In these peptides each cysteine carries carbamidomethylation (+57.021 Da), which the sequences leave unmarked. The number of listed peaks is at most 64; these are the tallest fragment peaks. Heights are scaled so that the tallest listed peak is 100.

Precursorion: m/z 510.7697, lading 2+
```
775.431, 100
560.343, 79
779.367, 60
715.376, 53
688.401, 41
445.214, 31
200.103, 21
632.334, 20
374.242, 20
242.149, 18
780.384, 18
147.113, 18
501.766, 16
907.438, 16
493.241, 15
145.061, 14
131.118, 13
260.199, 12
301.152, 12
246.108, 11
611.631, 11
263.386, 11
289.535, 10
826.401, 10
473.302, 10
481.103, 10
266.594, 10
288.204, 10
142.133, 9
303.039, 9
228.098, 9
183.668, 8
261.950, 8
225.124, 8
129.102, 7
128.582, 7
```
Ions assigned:
- y7, 775.43
- y5, 560.34
- y6, 688.40
- y3, 374.24
- y1, 147.11
- precursor-18(2+), 501.77
- b2, 145.06
- y2, 260.20
- internal SVN, 301.15
- b3, 246.11
- y4, 473.30
- b3-18, 228.10
- y1-18, 129.10
Candidate: SGTSQSVNIK
Probability correct: 99%
Competing matches: -
Molecular formula: C41H73N13O17
Calculated mass: 1019.5247 Da
Mass error: +0.1 ppm
Matched intensity: 47%
Backbone bonds with an ion: 8 of 9
Protein's organism: Trichoplusia ni
Precursor neutral mass: 1019.525 Da
Stretches of unproven order: S1-G2

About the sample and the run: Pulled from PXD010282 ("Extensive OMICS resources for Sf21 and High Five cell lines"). Species in the dataset: Spodoptera frugiperda and Trichoplusia ni. Sample details: strain: High Five; material: cells; extract: tryptic peptides, high pH reversed-phase prefractionated; method: MaxQuant Andromeda peak list, HCD FTMS. Proteolysis was carried out with trypsin. Fragment m/z values are singly charged equivalents where a charge could be assigned, and as recorded otherwise.